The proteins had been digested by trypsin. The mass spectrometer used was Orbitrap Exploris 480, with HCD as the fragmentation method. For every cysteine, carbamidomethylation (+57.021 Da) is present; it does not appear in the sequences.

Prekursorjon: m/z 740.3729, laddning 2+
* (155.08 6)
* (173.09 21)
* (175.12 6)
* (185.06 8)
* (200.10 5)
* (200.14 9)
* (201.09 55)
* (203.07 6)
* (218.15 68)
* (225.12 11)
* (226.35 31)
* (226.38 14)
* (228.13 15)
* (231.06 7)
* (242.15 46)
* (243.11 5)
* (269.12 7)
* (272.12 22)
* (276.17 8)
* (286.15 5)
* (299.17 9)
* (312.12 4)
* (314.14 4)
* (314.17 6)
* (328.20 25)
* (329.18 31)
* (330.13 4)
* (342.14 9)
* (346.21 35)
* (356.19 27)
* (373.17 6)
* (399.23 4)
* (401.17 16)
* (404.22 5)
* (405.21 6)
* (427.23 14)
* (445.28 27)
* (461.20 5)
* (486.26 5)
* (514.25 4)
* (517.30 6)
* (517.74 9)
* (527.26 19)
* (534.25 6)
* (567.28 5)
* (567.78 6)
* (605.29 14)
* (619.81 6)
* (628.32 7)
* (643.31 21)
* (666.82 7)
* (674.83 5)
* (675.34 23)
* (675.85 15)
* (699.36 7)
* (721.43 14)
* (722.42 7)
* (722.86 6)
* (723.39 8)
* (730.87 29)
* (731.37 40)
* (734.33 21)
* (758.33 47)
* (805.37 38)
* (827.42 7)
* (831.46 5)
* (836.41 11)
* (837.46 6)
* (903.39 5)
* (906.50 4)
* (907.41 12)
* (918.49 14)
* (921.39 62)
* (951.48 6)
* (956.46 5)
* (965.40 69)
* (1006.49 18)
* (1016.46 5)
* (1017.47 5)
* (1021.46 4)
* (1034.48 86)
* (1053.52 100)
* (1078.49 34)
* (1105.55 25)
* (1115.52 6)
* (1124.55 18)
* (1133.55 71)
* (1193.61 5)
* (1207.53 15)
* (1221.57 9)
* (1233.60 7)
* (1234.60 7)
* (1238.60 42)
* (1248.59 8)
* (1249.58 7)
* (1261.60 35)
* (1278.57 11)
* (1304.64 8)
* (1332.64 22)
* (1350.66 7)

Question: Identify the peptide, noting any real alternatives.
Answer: IQNAPEQACHLAK
Estimated probability: 99%

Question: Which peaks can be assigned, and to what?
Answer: y2 at 218.15; y5 at 628.32; y6 at 699.36; y7 at 827.42; y8 at 956.46; y9 at 1053.52; y9^2+ at 527.26; y10 at 1124.55; y11 at 1238.60; y11^2+ at 619.81; b2 at 242.15; b3 at 356.19; b4 at 427.23; y2-18 at 200.14; y11-17 at 1221.57; y12-18^2+ at 674.83; b2-17 at 225.12; a3 at 328.20; a4 at 399.23; parent-18^2+ at 731.37
Likely also present: EREIDDYIVQAK (2+), giving b2 at 286.15; y3 at 346.21; y4 at 445.28; b5 at 643.31; y6 at 721.43; b6 at 758.33; b7 at 921.39; y8 at 951.48; b8 at 1034.48; b9 at 1133.55; y10 at 1193.61; b10 at 1261.60; b11 at 1332.64